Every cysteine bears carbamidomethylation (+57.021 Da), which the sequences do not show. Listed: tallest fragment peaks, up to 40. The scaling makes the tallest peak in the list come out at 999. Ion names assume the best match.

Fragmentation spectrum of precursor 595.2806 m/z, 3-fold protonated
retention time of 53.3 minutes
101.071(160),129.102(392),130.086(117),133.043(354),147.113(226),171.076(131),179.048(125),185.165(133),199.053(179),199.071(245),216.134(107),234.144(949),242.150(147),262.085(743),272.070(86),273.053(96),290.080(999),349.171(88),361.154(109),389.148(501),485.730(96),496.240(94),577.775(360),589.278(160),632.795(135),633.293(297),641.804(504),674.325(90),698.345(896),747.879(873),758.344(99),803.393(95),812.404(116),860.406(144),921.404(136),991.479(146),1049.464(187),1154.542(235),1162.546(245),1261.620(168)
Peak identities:
101.07 imm(Q)
129.10 y1-H2O+
130.09 y1-NH3+
133.04 a1+
147.11 y1+
216.13 y2-H2O+
234.14 y2+
242.15 LQ internal
262.09 a2+
272.07 b2-H2O+
290.08 b2+
349.17 y3+
361.15 a3+
389.15 b3+
496.24 y9++
577.78 y10++
589.28 precursor-H2O+++
632.80 y11-H2O++
633.29 y11-NH3++
641.80 y11++
698.35 y12++
747.88 y13++
803.39 y14-H2O++
812.40 y14++
991.48 y9+
1154.54 y10+
Sequences that fit:
#1 CEVLQYSAREAQDSK (almost certain, 99%)
Calculated monoisotopic mass: 1782.8207 Da
Mass error: -0.4 ppm
Explained intensity: 81%
Bonds covered: 9 of 14
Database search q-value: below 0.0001
Precursor neutral mass: 1782.820 Da
Residues the ladder does not order: S7-Q12

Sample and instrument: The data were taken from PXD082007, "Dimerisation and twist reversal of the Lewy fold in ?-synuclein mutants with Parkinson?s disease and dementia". Sample from Homo sapiens. Sample conditions: material: brain; extract: sarkosyl-insoluble fraction; clinical group: Parkinson's disease; method: label-free LC-MS/MS, Q Exactive Plus. The digestion used trypsin. The fragments were produced by HCD.